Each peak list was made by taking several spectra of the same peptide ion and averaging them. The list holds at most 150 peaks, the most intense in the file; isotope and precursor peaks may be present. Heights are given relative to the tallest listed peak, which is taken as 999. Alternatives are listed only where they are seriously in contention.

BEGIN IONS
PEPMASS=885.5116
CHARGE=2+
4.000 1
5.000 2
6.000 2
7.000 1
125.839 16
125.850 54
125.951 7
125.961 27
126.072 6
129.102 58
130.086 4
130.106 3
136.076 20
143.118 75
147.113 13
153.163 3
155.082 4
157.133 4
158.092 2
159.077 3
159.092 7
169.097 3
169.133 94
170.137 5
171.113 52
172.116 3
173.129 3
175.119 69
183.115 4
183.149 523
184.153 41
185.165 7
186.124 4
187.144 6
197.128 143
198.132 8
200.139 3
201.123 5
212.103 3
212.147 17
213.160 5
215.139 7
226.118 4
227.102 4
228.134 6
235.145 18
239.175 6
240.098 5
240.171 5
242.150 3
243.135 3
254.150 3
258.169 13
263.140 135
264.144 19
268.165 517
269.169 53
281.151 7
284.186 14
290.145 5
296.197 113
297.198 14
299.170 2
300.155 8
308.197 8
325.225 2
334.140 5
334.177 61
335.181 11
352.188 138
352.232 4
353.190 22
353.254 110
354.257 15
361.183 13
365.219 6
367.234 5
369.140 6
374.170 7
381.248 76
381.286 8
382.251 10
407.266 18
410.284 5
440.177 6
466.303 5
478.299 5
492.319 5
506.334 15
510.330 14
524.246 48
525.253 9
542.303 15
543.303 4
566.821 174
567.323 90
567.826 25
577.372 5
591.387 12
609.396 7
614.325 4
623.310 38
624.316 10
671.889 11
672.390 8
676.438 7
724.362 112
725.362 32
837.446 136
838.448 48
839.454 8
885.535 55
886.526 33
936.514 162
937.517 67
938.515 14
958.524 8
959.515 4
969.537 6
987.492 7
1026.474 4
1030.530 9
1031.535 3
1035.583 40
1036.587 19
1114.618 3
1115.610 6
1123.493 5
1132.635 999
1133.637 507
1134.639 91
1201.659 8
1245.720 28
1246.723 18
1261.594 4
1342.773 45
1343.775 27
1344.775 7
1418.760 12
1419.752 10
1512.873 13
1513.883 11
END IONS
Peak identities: y1 +R at 175.119, y2 +D at 290.145, y3 +A at 361.183, y4 +Y at 524.246, y5 +V at 623.310, y6 +T at 724.362, y7 +I at 837.446, y8 +V at 936.514, y9 +V at 1035.583, y10 +P at 1132.635, y10²⁺ at 566.821, y11 +I at 1245.720, y12 +P at 1342.773, y12²⁺ at 671.889, y14 +GL at 1512.873, y1-NH3 at 158.092, y10-H2O at 1114.618, y10-NH3 at 1115.610, int GL-CO at 143.118, int PV-CO at 169.133, int GL at 171.113, int TV-CO at 173.129, int TV-H2O at 183.115, int VI-CO at 185.165, int KG at 186.124, int IT-CO at 187.144, int PV at 197.128, int TV at 201.123, int VI at 213.160, int IT at 215.139, int VY-CO at 235.145, int VY at 263.140, int GLP at 268.165, int PVV at 296.197, int PIP at 308.197, int VYA at 334.177, int GLPI at 381.248, int PIPV at 407.266, int PIPVV at 506.334, int PVVIT at 510.330, int PVVITV at 609.396, immonium Y at 136.076, int PV-CO 13C at 170.137, int GL 13C at 172.116, int PV 13C at 198.132, int VY 13C at 264.144, int GLP 13C at 269.169, int PVV 13C at 297.198, int VYA 13C at 335.181, int GLPI 13C at 382.251, y4 13C at 525.253, y10²⁺ 13C at 567.323, y10²⁺ 13C2 at 567.826, y5 13C at 624.316, y12²⁺ 13C at 672.390, y6 13C at 725.362, y7 13C at 838.448, y7 13C2 at 839.454, y8 13C at 937.517, y8 13C2 at 938.515, y9 13C at 1036.587, y10 13C at 1133.637, y10 13C2 at 1134.639, y11 13C at 1246.723, y12 13C at 1343.775, y12 13C2 at 1344.775, y14 13C at 1513.883
Sequence: EKGLPIPVVITVYADR
How sure: very high, 99%
Modifications: none
Chemical formula: C82H136N20O23
Theoretical neutral mass: 1769.0087 Da
Protein match: Large ribosomal subunit protein uL11 (rplK, P0A7J7)
Protein positions: 50-65

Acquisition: Sample origin: Escherichia coli. Peptides were fragmented with HCD.